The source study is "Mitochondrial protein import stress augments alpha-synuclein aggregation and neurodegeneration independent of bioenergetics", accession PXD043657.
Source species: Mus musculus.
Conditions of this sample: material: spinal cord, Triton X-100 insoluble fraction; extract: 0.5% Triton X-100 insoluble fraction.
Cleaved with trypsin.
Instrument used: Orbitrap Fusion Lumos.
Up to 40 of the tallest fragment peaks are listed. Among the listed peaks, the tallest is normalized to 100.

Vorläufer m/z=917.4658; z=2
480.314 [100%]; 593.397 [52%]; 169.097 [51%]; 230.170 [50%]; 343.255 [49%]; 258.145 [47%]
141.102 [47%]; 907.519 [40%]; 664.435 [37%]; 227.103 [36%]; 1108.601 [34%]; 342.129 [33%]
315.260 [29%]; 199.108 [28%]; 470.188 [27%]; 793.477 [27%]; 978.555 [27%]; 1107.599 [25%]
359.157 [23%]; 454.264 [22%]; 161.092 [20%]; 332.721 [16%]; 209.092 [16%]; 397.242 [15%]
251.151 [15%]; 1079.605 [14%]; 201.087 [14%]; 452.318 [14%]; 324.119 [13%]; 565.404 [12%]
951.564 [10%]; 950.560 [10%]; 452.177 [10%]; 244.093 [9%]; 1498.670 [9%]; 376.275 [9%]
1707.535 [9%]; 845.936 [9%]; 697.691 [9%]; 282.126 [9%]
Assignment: (+229.16)-LHLAENAEPEDQPAA 0.99
Precursor error: +3.4 ppm
Intensity explained: 87%
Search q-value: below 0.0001
Species: Mus musculus
Neutral mass: 1832.917 Da
Order not shown by the fragments: P9-Q12
Marked peaks: 141.102 int PA-CO, 161.092 y2, 169.097 int PA, 199.108 int EP-CO, 201.087 int AE, 209.092 int EP-H2O, 227.103 int EP, 230.170 cleaved tag, 244.093 int EN, 251.151 int HL, 258.145 y3, 315.260 a1, 324.119 int PED-H2O, 342.129 int PED, 343.255 b1, 452.318 a2, 470.188 int PEDQ, 480.314 b2, 565.404 a3, 593.397 b3, 664.435 b4, 793.477 b5, 907.519 b6, 950.560 a7, 951.564 a7 isotope, 978.555 b7, 1079.605 a8, 1107.599 b8, 1108.601 b8 isotope